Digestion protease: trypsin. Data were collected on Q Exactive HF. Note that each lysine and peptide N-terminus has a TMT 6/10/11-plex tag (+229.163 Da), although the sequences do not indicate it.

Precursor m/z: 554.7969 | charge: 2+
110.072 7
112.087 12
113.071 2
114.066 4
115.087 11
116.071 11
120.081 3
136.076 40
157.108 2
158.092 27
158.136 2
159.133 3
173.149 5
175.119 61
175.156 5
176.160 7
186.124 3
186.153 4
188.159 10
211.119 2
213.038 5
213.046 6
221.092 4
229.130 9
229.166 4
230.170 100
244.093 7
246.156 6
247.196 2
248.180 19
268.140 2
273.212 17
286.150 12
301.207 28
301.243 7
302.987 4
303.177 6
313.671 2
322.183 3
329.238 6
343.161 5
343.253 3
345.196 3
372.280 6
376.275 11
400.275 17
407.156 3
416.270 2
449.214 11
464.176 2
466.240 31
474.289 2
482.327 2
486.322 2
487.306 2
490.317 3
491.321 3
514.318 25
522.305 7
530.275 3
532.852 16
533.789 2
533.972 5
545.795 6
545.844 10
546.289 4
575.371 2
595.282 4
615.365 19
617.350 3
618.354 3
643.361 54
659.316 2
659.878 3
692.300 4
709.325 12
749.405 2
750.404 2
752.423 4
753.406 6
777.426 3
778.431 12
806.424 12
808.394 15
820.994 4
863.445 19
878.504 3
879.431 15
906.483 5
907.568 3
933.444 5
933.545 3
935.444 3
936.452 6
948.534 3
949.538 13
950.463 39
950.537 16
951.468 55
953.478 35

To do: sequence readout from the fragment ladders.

The neutral mass of the precursor (m/z 554.7969, 2+) is 1107.579 Da.

Reading from the C-terminal end, the y series starts at water plus a proton (19.018):
y1 175.119: +156.101 = R
y2 246.156: +71.037 = A
y3 303.177: +57.021 = G
y4 466.240: +163.063 = Y
y5 595.282: +129.042 = E
y6 709.325: +114.043 = N
y7 808.394: +99.069 = V
Subtract the last y ion from the whole peptide (MH+): 300.19 = A with the terminal +229.16

For the b series, read from the N-terminus and start from a proton (1.007):
b1 301.207: +300.200 = A with the terminal +229.16
b2 400.275: +99.068 = V
b3 514.318: +114.043 = N
b4 643.361: +129.043 = E
b5 806.424: +163.063 = Y
b6 863.445: +57.021 = G
From: last b ion; to: whole peptide (MH+ - H2O); difference: 227.13 = a gap that could be A + R, or L/I + N, or Q + V

Match = AVNEYGAR, mass (calc.) = 1107.588 Da.

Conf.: 99%
Interpreted peaks: 175.12 y1, 246.16 y2, 303.18 y3, 466.24 y4, 595.28 y5, 709.33 y6, 808.39 y7, 301.21 b1, 400.28 b2, 514.32 b3, 643.36 b4, 806.42 b5, 863.45 b6, 157.11 y1-H2O, 158.09 y1-NH3, 229.13 y2-NH3, 286.15 y3-NH3, 449.21 y4-NH3, 692.30 y6-NH3, 273.21 a1, 372.28 a2, 486.32 a3, 615.37 a4, 778.43 a5, 545.80 p-H2O++, 546.29 p-NH3++, 221.09 internal YG, 244.09 internal NE, 343.16 internal VNE, 407.16 internal NEY, 464.18 internal NEYG, 112.09 immonium R-NH3, 136.08 immonium Y, 230.17 tag ion